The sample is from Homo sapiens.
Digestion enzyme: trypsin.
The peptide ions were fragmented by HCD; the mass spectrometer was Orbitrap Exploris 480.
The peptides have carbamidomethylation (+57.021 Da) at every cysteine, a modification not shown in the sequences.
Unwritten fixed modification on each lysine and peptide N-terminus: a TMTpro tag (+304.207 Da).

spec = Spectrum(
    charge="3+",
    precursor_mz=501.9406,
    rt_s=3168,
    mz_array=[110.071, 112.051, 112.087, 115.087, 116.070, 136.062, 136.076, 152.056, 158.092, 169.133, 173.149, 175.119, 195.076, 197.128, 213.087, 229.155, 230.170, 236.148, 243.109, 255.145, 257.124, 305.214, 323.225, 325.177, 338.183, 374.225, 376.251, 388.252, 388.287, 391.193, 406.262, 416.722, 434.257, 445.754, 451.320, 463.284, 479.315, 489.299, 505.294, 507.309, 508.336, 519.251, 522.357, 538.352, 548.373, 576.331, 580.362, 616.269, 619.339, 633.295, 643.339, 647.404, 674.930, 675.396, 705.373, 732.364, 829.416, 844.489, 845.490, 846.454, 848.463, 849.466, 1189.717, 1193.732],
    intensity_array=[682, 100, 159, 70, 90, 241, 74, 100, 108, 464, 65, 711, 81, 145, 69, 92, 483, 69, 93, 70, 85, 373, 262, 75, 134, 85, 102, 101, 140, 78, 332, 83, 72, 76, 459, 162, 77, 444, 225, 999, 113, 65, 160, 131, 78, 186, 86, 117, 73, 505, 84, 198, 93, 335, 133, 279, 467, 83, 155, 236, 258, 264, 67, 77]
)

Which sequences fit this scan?
TTPAPVNQTDR, probability 99%

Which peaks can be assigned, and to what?
175.12 (y(1)), 391.19 (y(3)), 519.25 (y(4)), 633.30 (y(5)), 732.36 (y(6)), 829.42 (y(7)), 406.26 (b(1)), 507.31 (b(2)), 675.40 (b(4)), 158.09 (y(1)-NH3), 616.27 (y(5)-NH3), 489.30 (b(2)-H2O), 479.32 (a(2)), 647.40 (a(4)), 112.09 (R-NH3 immonium), 305.21 (intact tag)

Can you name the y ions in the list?
y1, y3, y4, y5, y6 and y7.

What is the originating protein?
Neuron navigator 1 (NAV1, Q8NEY1), residues 726 to 736.

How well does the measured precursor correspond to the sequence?
Using the theoretical m/z of 501.9411, one obtains an error of -0.9 ppm.

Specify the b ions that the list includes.
b1, b2 and b4.